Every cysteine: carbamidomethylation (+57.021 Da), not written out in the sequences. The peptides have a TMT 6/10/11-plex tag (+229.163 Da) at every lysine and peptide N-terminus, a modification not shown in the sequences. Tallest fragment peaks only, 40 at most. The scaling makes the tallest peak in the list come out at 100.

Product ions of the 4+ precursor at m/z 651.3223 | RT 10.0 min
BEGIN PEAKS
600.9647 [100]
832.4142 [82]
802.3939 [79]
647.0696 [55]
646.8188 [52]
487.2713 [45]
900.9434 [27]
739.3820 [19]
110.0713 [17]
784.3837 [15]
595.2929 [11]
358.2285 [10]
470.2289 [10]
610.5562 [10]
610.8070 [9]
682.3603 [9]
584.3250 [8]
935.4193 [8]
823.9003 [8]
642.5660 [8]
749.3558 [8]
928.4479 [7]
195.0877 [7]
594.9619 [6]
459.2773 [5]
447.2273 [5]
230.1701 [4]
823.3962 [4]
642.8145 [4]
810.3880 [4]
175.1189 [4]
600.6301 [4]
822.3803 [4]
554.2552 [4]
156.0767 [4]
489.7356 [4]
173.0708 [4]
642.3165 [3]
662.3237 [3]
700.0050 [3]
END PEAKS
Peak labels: y1 +R 175.1189, y6 662.3237, y7 +S 749.3558, y9 +GE 935.4193, y11^2 +AK 682.3603, y12^2 +N 739.3820, y14^2 +GE 832.4142, y15^2 +H 900.9434, y15^3 600.9647, b1 +Q 358.2285, b2 +E 487.2713, b3 +P 584.3250, b4 +W(diox) 802.3939, b5^2 +H 470.2289, y14-NH3^2 823.9003, b4-H2O 784.3837, b6-H2O^2 489.7356, b7-H2O^2 554.2552, a2 459.2773, precursor-H2O^4 646.8188, precursor-NH3^4 647.0696, HG internal 195.0877, immonium H 110.0713, whole tag 230.1701
Shortlist:
#1 QEPW(diox)HGENAKGESGQSTNR | 90%
PTMs: dioxidation on W4 | Theoretical neutral mass: 2601.2573 Da | Precursor error: +1.1 ppm | Matched intensity: 87% | Cleavages seen: 11 of 18 | Protein: Semenogelin-1 (SEMG1, P04279) | Protein's organism: Homo sapiens | Order taken from the database: G6-E7, A9-K10, G11-E12, G14-N18

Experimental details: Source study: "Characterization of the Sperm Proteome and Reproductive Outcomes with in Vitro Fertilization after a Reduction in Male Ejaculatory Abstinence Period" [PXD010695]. Taxonomy: Homo sapiens. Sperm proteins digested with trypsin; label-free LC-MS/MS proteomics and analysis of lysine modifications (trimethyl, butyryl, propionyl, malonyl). Sample conditions: material: sperm from semen; clinical group: normal. The digestion used trypsin. Spectra from Orbitrap Fusion, fragmentation method HCD.